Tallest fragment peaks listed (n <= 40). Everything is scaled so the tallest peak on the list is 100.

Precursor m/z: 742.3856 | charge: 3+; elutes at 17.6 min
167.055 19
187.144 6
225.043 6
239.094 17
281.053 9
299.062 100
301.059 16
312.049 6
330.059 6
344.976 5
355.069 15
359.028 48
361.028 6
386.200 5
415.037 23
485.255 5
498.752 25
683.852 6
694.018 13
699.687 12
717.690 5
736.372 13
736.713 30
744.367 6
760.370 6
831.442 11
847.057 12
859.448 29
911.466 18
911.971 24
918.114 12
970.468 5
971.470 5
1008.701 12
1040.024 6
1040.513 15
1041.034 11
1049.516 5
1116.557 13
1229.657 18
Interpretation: VFRDNQVHLEQLRADQEK (confidence 90%)
Modified residues: none
Molecular formula: C95H153N31O31
Theoretical neutral mass: 2224.1349 Da
Intensity explained: 33%
Organism: Caulobacter vibrioides
Observed mass: 2224.135 Da
Residues whose order the peaks leave open: V1-R3, D4-Q6, E10-Q11, L12-D15, Q16-E17
Ion assignments: precursor-NH3 3+ 736.713, b7 859.448, b8 2+ 498.752, y15 2+ 911.971, b15 2+ 911.466, y10 1229.657, y9 1116.557, precursor-H2O 3+ 736.372, b6 760.370, b17 2+ 1040.024, b11 2+ 683.852, y8-H2O 2+ 485.255, y3-H2O 386.200

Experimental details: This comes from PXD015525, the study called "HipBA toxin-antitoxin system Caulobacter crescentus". Organism: Caulobacter vibrioides NA1000. Digestion was done with trypsin. The peptide ions were fragmented by HCD; the mass spectrometer was Q Exactive.